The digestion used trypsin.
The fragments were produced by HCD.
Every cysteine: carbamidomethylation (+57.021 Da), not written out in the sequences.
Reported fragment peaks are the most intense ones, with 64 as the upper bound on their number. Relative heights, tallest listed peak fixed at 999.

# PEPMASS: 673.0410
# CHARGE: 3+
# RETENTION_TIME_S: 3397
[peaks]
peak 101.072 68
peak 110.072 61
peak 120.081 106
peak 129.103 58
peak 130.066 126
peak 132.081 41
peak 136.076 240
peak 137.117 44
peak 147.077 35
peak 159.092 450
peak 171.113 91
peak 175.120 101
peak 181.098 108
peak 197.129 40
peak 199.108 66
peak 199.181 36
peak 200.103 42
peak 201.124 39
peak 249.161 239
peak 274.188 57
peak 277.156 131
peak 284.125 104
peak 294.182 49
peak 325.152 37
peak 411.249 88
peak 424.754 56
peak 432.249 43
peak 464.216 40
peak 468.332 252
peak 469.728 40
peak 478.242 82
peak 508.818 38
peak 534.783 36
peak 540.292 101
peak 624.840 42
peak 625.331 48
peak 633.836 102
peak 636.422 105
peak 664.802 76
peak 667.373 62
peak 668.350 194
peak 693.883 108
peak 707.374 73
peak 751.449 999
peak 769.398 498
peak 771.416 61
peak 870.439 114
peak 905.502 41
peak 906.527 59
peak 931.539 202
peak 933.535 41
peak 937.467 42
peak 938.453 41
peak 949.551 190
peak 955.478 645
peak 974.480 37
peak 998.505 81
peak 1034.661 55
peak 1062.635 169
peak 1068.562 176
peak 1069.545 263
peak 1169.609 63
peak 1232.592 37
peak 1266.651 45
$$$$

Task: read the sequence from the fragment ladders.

With a charge of 3+, the precursor at m/z 673.0410 amounts to 2016.101 Da as a neutral molecule.

Series: y; read from: C-terminus; start: water plus a proton (19.018):
y1 175.120: +156.102 = R
y2 274.188: +99.068 = V
y3 411.249: +137.061 = H
y4 540.292: +129.043 = E
y5 668.350: +128.058 = Q
y6 769.398: +101.048 = T
y7 955.478: +186.080 = W
y8 1068.562: +113.084 = L/I
y9 1169.609: +101.047 = T
Remaining mass between the last y ion and MH+: 847.50 = a gap (residues unknown)

b series | from N-terminus | start H+ (1.007):
b(n) 468.332: +467.325 = a gap (residues unknown)
b(n) 636.422: +168.090 = tentatively A + P, order unknown
b(n) 751.449: +115.027 = D
b(n) 949.551: +198.102 = tentatively P + T, order unknown
b(n) 1062.635: +113.084 = L/I

Between the cleavages of b 751.449 and y 1169.609, by the precursor mass: 97.06 = P

Result: [gap 467.325][gap 168.090]DPTLWTQEHVR, incomplete where a mass is shown. L is written for L/I.

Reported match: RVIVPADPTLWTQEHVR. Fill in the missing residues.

RVIV weighs 467.322, for the gap of 467.325.
PA weighs 168.090, for the gap of 168.090.
Total: 2016.090 Da calculated, 2016.101 Da from the precursor.

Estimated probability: 0.99
Explained peaks: 751.45 = b7 | 955.48 = y7 | 769.40 = y6 | 159.09 = W immonium | 468.33 = b4 | 931.54 = b9-H2O | 668.35 = y5 | 949.55 = b9 | 1068.56 = y8 | 1062.64 = b10 | 181.10 = int(PT-H2O) | 636.42 = b6 | 284.13 = int(PAD) | 633.84 = y10 2+ | 540.29 = y4 | 175.12 = y1 | 171.11 = int(PT-CO) | 411.25 = y3 | 478.24 = y7 2+ | 101.07 = Q immonium | 199.11 = int(PT) | 1169.61 = y9 | 110.07 = H immonium | 274.19 = y2 | 424.75 = b8 2+ | 937.47 = y7-H2O | 938.45 = y7-NH3 | 197.13 = int(VP) | 469.73 = y7-NH3 2+ | 534.78 = y8 2+
Probably co-isolated: LYAQYFQGDLK/2 at m/z 673.35, with 277.16 = b2 | 432.25 = y4 | 707.37 = y6 | 870.44 = y7 | 998.51 = y8 | 1232.59 = y10